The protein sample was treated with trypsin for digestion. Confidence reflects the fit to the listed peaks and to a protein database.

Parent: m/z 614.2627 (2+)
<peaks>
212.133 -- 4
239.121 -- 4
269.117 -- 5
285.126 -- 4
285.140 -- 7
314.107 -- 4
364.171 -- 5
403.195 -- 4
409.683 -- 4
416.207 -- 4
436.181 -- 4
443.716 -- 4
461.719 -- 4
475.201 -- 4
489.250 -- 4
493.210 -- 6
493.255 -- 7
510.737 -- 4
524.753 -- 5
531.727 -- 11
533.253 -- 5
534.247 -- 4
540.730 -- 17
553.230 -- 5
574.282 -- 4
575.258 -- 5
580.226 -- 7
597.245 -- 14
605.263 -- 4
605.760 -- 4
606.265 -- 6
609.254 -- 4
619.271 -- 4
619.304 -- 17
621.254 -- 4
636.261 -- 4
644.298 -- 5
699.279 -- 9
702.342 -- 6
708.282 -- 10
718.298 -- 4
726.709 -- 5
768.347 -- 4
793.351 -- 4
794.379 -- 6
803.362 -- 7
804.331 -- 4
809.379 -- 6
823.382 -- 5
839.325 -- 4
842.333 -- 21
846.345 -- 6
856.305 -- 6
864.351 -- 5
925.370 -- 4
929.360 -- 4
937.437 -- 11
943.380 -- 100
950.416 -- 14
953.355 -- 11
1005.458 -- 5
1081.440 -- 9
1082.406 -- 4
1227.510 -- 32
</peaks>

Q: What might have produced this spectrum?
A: FHTFDSEC(cam)GK
How sure: firm, 99%

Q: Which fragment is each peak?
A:
y3 364.171
y4 493.210
y7 842.333
y8 943.380
y9^2 540.730
b2 285.140
b4 533.253
b7 864.351
y4-H2O 475.201
y8-H2O 925.370
y9-H2O^2 531.727
b7-H2O 846.345
precursor-H2O^2 605.263
precursor 1227.510
precursor-H2O^2 13C 605.760
precursor-H2O^2 13C2 606.265

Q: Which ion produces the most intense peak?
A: Ion y8 is the peak at m/z 943.380: the last 8 residues (TFDSECGK), charge 1+.

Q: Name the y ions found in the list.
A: y3, y4, y7, y8 and y9.